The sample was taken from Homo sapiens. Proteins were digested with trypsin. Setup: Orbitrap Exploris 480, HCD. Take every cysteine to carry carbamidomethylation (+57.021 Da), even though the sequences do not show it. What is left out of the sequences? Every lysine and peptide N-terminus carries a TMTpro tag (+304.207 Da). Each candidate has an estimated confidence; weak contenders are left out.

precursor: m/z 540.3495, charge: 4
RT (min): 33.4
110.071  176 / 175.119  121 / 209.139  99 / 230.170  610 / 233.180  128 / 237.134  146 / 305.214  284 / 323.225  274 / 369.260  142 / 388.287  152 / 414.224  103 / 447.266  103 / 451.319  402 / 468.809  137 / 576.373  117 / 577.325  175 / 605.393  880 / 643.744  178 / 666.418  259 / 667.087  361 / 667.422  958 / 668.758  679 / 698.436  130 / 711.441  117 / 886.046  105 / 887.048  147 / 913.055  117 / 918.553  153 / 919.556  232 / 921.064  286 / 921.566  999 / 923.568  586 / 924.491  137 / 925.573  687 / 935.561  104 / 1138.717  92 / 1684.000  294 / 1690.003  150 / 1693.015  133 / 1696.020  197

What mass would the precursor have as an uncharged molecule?
M = (m/z − 1.00728) × 4 = 2157.369 Da.

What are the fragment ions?
451.319 = y1 +K; 605.393 = y3 +PG; 576.373 = y6(2+) +GGK; 711.441 = y9(2+) +AQA; 369.260 = b1(2+) +K; 468.809 = b3(2+) +AQ; 305.214 = intact tag

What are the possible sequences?
KAQAGGKPGK
P(correct): 0.99

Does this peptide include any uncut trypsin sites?
1 in total, after K1.

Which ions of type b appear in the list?
b1 and b3.